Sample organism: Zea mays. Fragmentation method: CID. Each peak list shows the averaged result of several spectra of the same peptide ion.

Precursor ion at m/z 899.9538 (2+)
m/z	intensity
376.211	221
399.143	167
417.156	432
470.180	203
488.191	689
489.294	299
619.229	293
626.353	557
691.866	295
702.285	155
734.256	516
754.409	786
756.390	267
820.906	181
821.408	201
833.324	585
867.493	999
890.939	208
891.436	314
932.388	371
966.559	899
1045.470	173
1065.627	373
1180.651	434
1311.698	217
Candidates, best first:
1. ASEEAMDVVIQHLQTK (prob. 99%)
Elemental formula: C76H127N21O27S
Intensity explained: 98%
Fragment ions: y3 = 376.211 | y4 = 489.294 | y5 = 626.353 | y6 = 754.409 | y7 = 867.493 | y8 = 966.559 | y9 = 1065.627 | y10 = 1180.651 | y11 = 1311.698 | y12^2 = 691.866 | y13^2 = 756.390 | y14^2 = 820.906 | b4 = 417.156 | b5 = 488.191 | b6 = 619.229 | b7 = 734.256 | b8 = 833.324 | b9 = 932.388 | b10 = 1045.470 | b4-H2O = 399.143 | b5-H2O = 470.180 | precursor-H2O^2 = 890.939 | precursor-NH3^2 = 891.436 | y14^2 isotope = 821.408